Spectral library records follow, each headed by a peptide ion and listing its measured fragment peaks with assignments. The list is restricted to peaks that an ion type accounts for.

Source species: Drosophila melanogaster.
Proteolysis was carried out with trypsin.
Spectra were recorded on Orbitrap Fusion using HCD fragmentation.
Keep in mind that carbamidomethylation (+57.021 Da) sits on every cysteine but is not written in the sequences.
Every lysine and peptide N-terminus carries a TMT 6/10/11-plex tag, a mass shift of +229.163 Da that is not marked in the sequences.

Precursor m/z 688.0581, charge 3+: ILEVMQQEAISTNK
684.449 1000 = b4
585.380 682 = b3
678.398 614 = y4
815.489 499 = b5
230.169 460 = whole tag
490.318 276 = y2
591.366 248 = y3
376.275 225 = y1
944.550 214 = b6 iso1
943.547 191 = b6
260.106 178 = MQ internal
791.482 167 = y5
240.097 164 = QE-H2O internal
258.108 139 = QE internal
862.519 101 = y6
343.254 100 = b1
660.387 92 = y4-H2O
456.338 85 = b2
257.124 83 = QQ internal
656.454 76 = a4
201.086 47 = EA internal
201.123 45 = IS internal
1071.606 44 = b7
329.145 44 = QEA internal
315.259 43 = a1
991.562 41 = y7
916.556 40 = a6 iso1
557.386 39 = a3
368.157 36 = QQE-H2O internal
915.549 35 = a6
666.438 35 = b4-H2O
230.113 34 = QE-CO internal
787.493 34 = a5
473.292 27 = y2-NH3
1200.646 26 = b8
386.167 26 = QQE internal
Certainty: 99%

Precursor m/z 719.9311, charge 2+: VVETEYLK
230.169 1000 = whole tag
329.238 467 = b1
787.439 404 = b5
376.275 379 = y1
301.243 349 = a1
1110.623 319 = y7
950.502 307 = b6
557.349 280 = b3
652.422 230 = y3
428.306 226 = b2
489.359 204 = y2
882.512 203 = y5
1011.555 197 = y6
658.397 138 = b4
1063.586 135 = b7
781.465 130 = y4
759.444 98 = a5
922.507 94 = a6
529.354 64 = a3
400.311 58 = a2
993.544 53 = y6-H2O
710.926 49 = precursor-H2O 2+
769.429 46 = b5-H2O
136.075 43 = imm(Y)
630.402 39 = a4
1035.593 28 = a7
459.208 28 = VETE internal
229.118 27 = VE internal
231.097 25 = ET internal
640.386 24 = b4-H2O
394.160 22 = TEY internal
201.123 21 = VE-CO internal
360.139 20 = ETE internal
342.129 19 = ETE-H2O internal
312.155 19 = VET-H2O internal
330.165 18 = VET internal
763.455 17 = y4-H2O
1092.610 15 = y7-H2O
Certainty: 99%

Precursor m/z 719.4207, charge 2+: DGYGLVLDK
230.170 1000 = whole tag
376.275 736 = y1
735.387 496 = b5
834.455 360 = b6
622.302 342 = b4
345.197 331 = b1
1062.566 294 = b8
707.392 270 = a5
537.286 255 = a3
604.386 248 = y3
1093.646 175 = y8
703.454 167 = y4
873.560 155 = y6
491.303 154 = y2
402.219 147 = b2
565.282 127 = b3
947.539 120 = b7
806.459 101 = a6
136.076 99 = imm(Y)
374.223 65 = a2
710.415 65 = precursor-H2O 2+
816.539 56 = y5
1036.626 34 = y7
270.181 33 = GLV internal
Certainty: 99%

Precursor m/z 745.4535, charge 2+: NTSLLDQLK
230.170 1000 = whole tag
376.276 447 = y1
873.487 443 = b6
617.419 270 = y3
1001.546 223 = b7
532.293 203 = b3
645.377 197 = b4
489.360 178 = y2
344.213 158 = b1
758.463 151 = b5
445.259 110 = b2
736.453 90 = precursor-H2O 2+
1114.631 88 = b8
845.530 83 = y5
732.446 77 = y4
417.266 73 = a2
600.393 70 = y3-NH3
Certainty: 99%

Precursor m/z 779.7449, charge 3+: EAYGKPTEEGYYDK
230.170 1000 = whole tag
376.275 660 = y1
1330.633 301 = y9
359.213 276 = b1
504.301 197 = b5 2+
491.306 192 = y2
654.366 149 = y3
760.905 120 = b10 2+
842.435 118 = b11 2+
874.454 117 = y5
990.012 111 = y13 2+
981.477 107 = b13 2+
402.255 104 = a2
430.249 97 = b2
1003.494 93 = y6
650.336 76 = b4
732.393 74 = b9 2+
Certainty: 99%

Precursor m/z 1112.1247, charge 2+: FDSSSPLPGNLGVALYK
230.170 1000 = whole tag
376.275 568 = y1
963.498 552 = b7
1261.750 410 = y10 iso1
753.360 399 = b5
539.339 392 = y2
492.265 355 = b2
935.504 312 = a7
666.329 309 = b4
1260.751 308 = y10
723.462 300 = y4
879.549 229 = y6
579.297 189 = b3
269.124 189 = PGN internal
652.422 181 = y3
377.238 156 = b1
725.365 153 = a5
735.352 138 = b5-H2O
638.333 123 = a4
1232.615 114 = b10 iso1
1231.612 105 = b10
832.400 102 = b6-H2O
648.317 100 = b4-H2O
439.230 92 = PGNLG internal
1471.893 71 = y12 iso1
1470.891 70 = y12
945.492 68 = b7-H2O
850.417 65 = b6
538.300 64 = PGNLGV internal
630.883 51 = y10 2+
Certainty: 99%